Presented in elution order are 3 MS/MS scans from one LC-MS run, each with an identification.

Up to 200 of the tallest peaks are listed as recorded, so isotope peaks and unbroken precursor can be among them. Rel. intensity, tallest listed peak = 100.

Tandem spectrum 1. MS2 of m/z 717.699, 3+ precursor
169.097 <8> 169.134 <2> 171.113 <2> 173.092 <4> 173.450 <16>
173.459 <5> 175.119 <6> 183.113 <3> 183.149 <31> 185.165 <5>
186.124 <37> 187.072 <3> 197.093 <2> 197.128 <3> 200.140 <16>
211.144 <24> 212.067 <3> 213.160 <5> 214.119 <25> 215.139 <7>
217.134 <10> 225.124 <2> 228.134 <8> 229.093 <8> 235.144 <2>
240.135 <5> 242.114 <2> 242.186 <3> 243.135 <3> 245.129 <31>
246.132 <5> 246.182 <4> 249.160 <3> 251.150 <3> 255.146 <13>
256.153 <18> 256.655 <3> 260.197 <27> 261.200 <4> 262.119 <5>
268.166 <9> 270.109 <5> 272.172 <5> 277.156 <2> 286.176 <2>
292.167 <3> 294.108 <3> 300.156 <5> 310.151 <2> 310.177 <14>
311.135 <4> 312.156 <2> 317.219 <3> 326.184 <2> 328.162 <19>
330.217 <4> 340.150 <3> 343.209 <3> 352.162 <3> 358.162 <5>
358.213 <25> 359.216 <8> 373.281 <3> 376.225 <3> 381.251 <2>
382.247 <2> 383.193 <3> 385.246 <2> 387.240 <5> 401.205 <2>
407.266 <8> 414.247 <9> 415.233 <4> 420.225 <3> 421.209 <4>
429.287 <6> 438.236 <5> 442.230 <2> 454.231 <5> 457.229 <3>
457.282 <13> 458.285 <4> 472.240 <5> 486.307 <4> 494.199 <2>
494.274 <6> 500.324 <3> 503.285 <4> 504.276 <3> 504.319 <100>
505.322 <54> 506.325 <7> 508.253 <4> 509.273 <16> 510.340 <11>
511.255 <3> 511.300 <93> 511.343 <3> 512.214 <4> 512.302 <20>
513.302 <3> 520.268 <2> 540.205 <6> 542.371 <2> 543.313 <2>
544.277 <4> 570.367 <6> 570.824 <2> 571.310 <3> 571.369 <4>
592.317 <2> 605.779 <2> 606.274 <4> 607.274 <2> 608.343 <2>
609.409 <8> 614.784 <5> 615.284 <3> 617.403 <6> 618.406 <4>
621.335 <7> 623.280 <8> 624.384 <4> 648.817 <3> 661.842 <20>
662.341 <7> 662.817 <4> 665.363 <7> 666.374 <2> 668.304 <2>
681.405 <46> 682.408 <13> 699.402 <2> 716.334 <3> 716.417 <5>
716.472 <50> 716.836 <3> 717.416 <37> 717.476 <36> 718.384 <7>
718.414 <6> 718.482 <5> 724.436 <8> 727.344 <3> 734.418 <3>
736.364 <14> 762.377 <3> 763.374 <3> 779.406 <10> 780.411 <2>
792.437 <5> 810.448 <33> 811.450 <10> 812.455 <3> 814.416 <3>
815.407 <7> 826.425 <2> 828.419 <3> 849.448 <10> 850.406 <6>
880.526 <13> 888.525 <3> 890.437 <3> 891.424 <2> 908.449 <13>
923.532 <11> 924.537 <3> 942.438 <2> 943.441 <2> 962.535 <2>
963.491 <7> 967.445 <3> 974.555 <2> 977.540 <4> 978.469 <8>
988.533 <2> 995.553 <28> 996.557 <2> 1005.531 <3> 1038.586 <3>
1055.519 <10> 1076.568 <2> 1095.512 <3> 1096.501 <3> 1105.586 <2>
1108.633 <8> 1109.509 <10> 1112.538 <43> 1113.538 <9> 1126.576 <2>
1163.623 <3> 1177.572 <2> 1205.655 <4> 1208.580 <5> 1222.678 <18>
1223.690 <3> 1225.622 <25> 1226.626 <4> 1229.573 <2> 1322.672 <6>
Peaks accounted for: y_1 175.12 | y_2 272.17 | y_3 343.21 | y_4 414.25 | y_5 511.30 | y_5^2+ 256.15 | y_6 624.38 | y_7 681.41 | y_8 810.45 | y_9 923.53 | b_2 173.09 | b_5 540.21 | b_6 668.30 | b_9 967.45 | b_11^2+ 614.78 | y_2-NH3 255.15 | y_3-NH3 326.18 | y_5-NH3 494.27 | y_8-H2O 792.44 | b_3-H2O 270.11 | b_7-H2O 763.37 | b_10-H2O 1096.50 | b_11-H2O^2+ 605.78 | b_11-NH3^2+ 606.27 | b_12-NH3^2+ 662.82 | a_5 512.21 | int(PAA) 240.14 | int(GIP) 268.17 | int(LGE) 300.16 | y_5^2+ isotope 256.66 | y_5 isotope 512.30 | y_5 2nd isotope 513.30 | b_11^2+ isotope 615.28 | y_7 isotope 682.41 | y_8 isotope 811.45 | y_8 2nd isotope 812.46 | y_9 isotope 924.54
Candidates, best first:
- ATDN[+0.9840]HKLGEFNLEGIPAAPR, probability 95%
Formula: C94H147N27O31
Bond coverage: 13 of 19
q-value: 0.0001
Protein match: Chaperone protein DnaK (dnaK, Q8RH05)

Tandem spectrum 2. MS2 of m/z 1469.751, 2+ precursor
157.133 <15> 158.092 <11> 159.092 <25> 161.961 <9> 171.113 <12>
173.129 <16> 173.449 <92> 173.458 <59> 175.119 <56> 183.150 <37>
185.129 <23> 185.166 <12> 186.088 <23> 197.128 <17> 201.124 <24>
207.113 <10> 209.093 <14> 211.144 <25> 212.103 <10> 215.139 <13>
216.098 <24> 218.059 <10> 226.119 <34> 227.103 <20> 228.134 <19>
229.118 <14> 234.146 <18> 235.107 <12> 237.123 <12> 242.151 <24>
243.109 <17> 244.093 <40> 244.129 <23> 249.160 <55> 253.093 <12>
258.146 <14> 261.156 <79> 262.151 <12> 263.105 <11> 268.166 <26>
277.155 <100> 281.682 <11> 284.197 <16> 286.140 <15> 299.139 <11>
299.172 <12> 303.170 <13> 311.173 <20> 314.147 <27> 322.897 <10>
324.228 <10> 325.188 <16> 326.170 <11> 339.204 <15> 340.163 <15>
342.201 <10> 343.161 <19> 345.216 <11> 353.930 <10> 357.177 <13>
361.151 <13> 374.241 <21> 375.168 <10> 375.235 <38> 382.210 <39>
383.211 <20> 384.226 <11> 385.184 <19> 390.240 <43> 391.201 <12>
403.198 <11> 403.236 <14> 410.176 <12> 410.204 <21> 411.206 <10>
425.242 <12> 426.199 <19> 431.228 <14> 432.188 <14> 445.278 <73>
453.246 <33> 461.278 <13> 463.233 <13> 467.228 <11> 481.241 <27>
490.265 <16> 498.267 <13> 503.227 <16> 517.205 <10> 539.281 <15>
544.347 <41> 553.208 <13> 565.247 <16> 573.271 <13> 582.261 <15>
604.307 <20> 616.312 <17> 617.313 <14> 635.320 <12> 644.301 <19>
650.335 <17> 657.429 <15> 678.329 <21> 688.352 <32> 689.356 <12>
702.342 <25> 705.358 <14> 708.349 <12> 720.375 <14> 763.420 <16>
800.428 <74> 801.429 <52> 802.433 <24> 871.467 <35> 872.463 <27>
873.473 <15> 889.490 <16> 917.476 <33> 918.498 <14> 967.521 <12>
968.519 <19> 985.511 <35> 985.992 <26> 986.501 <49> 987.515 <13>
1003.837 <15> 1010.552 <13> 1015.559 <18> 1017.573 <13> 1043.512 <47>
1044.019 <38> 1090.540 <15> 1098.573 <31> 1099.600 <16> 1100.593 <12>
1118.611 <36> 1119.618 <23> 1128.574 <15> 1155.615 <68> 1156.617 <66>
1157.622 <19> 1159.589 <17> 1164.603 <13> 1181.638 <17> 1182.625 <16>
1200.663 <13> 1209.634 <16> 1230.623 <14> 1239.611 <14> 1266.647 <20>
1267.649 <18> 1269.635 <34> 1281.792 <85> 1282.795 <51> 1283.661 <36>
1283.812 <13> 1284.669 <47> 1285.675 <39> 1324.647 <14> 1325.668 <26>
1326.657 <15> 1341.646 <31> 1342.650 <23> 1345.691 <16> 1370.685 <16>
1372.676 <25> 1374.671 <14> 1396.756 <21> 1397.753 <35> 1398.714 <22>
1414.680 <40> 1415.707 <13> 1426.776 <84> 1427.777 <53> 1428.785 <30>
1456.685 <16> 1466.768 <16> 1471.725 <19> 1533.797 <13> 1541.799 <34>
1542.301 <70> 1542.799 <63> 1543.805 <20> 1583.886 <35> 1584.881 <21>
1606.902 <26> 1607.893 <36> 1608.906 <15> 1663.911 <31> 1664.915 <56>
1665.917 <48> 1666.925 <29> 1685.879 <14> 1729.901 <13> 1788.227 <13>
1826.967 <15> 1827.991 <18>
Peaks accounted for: y_2 261.16 | y_3 374.24 | y_4 445.28 | y_5 544.35 | y_6 657.43 | y_11 1209.63 | y_14 1466.77 | b_2 277.16 | b_3 390.24 | b_4 461.28 | b_6 678.33 | b_13 1372.68 | y_2-NH3 244.13 | y_16-NH3 1685.88 | a_2 249.16 | a_6 650.34
Candidates, best first:
- LYIAC[+57.0215]GISGATQHVSGIMGSNYIVAINK via the M+1 peak, probability 90%
Formula: C129H209N35O39S2
Bond coverage: 12 of 27
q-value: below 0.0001

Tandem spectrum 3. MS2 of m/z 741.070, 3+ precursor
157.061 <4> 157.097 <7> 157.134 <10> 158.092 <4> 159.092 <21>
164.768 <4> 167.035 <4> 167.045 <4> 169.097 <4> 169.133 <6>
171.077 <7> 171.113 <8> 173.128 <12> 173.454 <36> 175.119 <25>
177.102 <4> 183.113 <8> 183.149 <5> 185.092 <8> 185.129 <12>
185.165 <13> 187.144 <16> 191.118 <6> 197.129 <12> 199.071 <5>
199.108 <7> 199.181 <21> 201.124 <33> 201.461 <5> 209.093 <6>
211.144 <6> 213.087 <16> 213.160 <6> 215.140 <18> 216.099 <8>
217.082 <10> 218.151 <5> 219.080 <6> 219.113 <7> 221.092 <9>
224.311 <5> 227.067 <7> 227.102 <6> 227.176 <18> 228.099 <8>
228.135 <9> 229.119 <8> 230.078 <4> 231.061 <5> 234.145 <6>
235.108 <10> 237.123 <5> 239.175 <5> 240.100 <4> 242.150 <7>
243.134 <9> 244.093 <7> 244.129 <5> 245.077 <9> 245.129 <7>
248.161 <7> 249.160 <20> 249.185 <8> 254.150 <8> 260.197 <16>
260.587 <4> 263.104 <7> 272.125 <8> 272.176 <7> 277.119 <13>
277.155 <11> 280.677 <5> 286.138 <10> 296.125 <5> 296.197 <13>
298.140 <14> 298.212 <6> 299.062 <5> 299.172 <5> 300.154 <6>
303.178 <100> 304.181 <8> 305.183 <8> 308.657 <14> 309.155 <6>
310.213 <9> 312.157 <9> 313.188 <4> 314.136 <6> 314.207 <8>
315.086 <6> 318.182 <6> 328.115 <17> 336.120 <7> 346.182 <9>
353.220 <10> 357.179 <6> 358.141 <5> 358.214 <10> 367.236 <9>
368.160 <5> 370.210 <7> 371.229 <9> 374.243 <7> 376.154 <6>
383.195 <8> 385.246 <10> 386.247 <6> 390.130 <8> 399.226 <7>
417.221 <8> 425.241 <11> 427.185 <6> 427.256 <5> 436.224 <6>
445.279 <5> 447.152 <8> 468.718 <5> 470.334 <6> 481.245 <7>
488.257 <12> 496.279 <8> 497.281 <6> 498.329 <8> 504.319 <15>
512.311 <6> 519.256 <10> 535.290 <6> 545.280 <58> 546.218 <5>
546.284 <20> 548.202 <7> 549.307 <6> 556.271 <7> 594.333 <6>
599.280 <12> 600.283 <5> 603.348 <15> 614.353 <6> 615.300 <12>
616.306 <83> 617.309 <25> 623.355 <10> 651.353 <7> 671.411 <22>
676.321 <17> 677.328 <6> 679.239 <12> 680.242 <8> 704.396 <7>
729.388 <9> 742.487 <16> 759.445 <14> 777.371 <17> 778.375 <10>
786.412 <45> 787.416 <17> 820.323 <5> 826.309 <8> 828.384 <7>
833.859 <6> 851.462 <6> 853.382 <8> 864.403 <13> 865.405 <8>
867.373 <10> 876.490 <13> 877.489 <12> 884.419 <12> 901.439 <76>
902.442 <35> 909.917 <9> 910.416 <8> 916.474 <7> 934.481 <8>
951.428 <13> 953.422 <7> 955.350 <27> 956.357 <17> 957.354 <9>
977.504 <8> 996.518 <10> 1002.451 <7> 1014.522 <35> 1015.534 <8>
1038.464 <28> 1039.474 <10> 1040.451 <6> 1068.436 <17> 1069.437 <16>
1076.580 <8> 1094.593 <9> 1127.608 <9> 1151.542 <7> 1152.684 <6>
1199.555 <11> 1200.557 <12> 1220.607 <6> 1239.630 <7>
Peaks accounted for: y_1 175.12 | y_2 303.18 | y_4 519.26 | y_5 616.31 | y_5^2+ 308.66 | y_6 729.39 | y_7 786.41 | y_8 901.44 | y_9 1014.52 | y_10 1127.61 | b_2 277.16 | b_4 481.25 | b_5 594.33 | b_6 651.35 | b_8 851.46 | b_11 1094.59 | y_1-NH3 158.09 | y_5-NH3 599.28 | y_8-NH3 884.42 | y_9-H2O 996.52 | b_10-H2O 977.50 | b_11-H2O 1076.58 | a_2 249.16 | a_6 623.36 | int(SGV) 244.13 | int(LN[+0.9840]G) 286.14 | int(PTD-H2O) 296.13 | int(PTD) 314.14 | int(GFL) 318.18 | int(YGF) 368.16 | int(LGLS) 371.23 | int(N[+0.9840]GLP) 383.20 | int(ILN[+0.9840]G) 399.23 | y_2 isotope 304.18 | y_5^2+ isotope 309.16 | y_5-NH3 isotope 600.28 | y_5 isotope 617.31 | y_7 isotope 787.42 | y_8 isotope 902.44 | y_9 isotope 1015.53
Candidates, best first:
- LYGFLGLSSGVILN[+0.9840]GLPTDQR, probability 99%
Formula: C101H161N25O31
Bond coverage: 14 of 20
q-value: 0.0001
Protein match: Protein translocase subunit SecA (secA, Q8RI93)

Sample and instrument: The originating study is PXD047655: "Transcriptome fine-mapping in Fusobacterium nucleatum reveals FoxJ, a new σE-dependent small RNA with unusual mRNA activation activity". Species: Fusobacterium nucleatum subsp. nucleatum ATCC 23726. The sample: strain: ATCC 23726; material: cells; genome: NZ_CP028109.1. Enzyme used for proteolysis: trypsin. Precursors were fragmented using HCD; instrument: Orbitrap Fusion.